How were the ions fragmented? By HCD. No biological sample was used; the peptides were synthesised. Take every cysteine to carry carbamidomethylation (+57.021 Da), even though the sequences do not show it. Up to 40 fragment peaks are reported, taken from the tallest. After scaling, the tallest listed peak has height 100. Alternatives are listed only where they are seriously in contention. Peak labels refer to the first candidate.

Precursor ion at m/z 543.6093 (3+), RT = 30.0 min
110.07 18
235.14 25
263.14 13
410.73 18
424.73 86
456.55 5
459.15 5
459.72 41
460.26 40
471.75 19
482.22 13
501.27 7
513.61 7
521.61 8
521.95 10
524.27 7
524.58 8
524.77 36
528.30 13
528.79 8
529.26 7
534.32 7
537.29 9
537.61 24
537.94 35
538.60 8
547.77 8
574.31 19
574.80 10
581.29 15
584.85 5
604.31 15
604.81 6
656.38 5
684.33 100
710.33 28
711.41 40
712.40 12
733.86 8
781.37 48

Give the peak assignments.
482.22,y3
581.29,y4
710.33,y5
781.37,y6
459.72,y7(2+)
501.27,b4
711.41,b6
424.73,b7(2+)
460.26,b8(2+)
524.77,b9(2+)
574.31,b10(2+)
537.61,parent-H2O(3+)
537.94,parent-NH3(3+)
110.07,H immonium

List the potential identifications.
* RICAPLHAEVFCR [near certain]

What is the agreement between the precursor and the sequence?
Theoretical m/z 543.6098; mass error -0.9 ppm.